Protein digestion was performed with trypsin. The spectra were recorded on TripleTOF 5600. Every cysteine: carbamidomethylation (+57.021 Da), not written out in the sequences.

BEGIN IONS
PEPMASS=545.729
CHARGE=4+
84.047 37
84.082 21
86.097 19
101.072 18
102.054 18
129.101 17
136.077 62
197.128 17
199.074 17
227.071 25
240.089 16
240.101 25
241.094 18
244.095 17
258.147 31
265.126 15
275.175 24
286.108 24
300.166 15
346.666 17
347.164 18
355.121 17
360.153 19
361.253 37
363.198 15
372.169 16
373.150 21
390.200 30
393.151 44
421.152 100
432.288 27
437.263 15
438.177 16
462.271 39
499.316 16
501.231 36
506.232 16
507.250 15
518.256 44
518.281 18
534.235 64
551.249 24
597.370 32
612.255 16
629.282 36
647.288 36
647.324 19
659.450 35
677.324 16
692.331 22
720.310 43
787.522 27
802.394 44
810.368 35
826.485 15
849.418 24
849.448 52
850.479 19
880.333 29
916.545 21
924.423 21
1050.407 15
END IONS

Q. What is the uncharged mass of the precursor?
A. Subtract 1.00728 from the m/z and multiply the result by 4: 2178.887 Da.

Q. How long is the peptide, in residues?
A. Number of residues: 18.

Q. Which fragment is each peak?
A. 275.175 y2 | 390.200 y3 | 518.256 y4 | 647.288 y5 | 810.368 y6 | 924.423 y7 | 506.232 y8 2+ | 227.071 b2 | 421.152 b4 | 534.235 b5 | 720.310 b6 | 880.333 b7 | 258.147 y2-NH3 | 501.231 y4-NH3 | 629.282 y5-H2O | 1050.407 b9-H2O | 199.074 a2 | 244.095 int(QD) | 84.082 immonium K-NH3 | 86.097 immonium L/I | 101.072 immonium Q | 136.077 immonium Y

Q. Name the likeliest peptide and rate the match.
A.
1) (pyro)-QDGHLWCSTTSNYEQDQK [99%]